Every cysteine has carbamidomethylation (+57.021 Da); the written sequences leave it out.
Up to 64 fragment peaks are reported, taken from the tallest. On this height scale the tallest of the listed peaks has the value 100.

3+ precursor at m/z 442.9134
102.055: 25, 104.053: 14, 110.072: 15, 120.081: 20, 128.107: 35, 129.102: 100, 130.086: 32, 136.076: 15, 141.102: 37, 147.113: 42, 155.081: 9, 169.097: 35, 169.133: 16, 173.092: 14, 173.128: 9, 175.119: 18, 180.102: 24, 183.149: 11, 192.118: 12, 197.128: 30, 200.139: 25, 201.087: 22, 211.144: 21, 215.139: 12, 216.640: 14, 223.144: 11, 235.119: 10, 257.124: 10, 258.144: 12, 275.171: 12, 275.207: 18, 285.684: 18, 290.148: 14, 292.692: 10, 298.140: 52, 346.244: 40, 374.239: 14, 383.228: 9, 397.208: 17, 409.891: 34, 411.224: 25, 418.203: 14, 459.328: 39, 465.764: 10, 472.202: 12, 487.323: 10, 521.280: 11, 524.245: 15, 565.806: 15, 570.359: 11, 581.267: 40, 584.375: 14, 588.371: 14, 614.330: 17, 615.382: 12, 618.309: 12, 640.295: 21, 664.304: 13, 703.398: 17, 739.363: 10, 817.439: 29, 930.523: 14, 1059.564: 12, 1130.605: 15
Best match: VPAEINDELAKK, very strong
PTMs: none
Molecular formula: C58H99N15O20
Monoisotopic mass: 1325.7191 Da
Precursor mass error: -0.5 ppm
Intensity explained: 54%
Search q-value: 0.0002
From protein: Trigger factor (tig, B9L6X4)
Residues: 245-256
Precursor neutral mass: 1325.718 Da
Assigned peaks:
102.055	immonium E
129.102	y1-H2O
130.086	y1-NH3
147.113	y1
169.133	a2
197.128	b2
275.207	y2
285.684	y5-H2O 2+
298.140	int(PAE)
346.244	y3
397.208	b4
409.891	y11 3+
411.224	int(PAEI)
459.328	y4
465.764	y8 2+
472.202	int(EIND)
521.280	y9-H2O 2+
565.806	y10 2+
570.359	y5-H2O
588.371	y5
614.330	y11 2+
640.295	int(PAEIND)
703.398	y6
739.363	b7
817.439	y7
930.523	y8
1059.564	y9
1130.605	y10
Apparently also in the isolation window: SIHGEMSPIVQK, 3+, precursor 442.57. Ions: y2 275.171, y3 374.239, y4 487.323, b5 524.245, y5 584.375

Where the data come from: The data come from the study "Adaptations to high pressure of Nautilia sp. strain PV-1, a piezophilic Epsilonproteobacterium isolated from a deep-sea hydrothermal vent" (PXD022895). The sample is from Nautilia sp. PV-1. Digested with trypsin. The data come from Q Exactive HF.